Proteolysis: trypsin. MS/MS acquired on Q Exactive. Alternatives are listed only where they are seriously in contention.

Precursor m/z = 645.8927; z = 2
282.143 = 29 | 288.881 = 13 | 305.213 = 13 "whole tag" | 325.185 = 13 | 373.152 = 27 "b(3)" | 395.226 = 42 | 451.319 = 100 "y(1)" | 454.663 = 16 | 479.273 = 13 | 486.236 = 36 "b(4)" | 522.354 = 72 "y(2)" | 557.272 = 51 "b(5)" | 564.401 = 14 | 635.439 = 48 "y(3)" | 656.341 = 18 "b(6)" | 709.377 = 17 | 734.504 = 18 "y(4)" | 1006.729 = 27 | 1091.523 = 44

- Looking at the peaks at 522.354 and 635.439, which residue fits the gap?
  The separation is 113.085, consistent with leucine or isoleucine (L/I) at residue mass 113.084.

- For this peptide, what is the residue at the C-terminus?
  It is lysine (K).

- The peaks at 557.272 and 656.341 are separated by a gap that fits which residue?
  The distance between the peaks is 99.069, which fits the residue mass of valine (V), 99.068.

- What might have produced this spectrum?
  (+42.01)-AVC(+57.02)IAVIAK(+304.21)
Confidence: high, 99%

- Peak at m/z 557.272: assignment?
  Identity of m/z 557.272: b(5) - the first 5 residues (AVCIA), charge 1+.

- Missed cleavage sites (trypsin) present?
  No, none.

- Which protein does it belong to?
  Trafficking protein particle complex subunit 2-like protein (TRAPPC2L, Q9UL33), residues 2 to 10.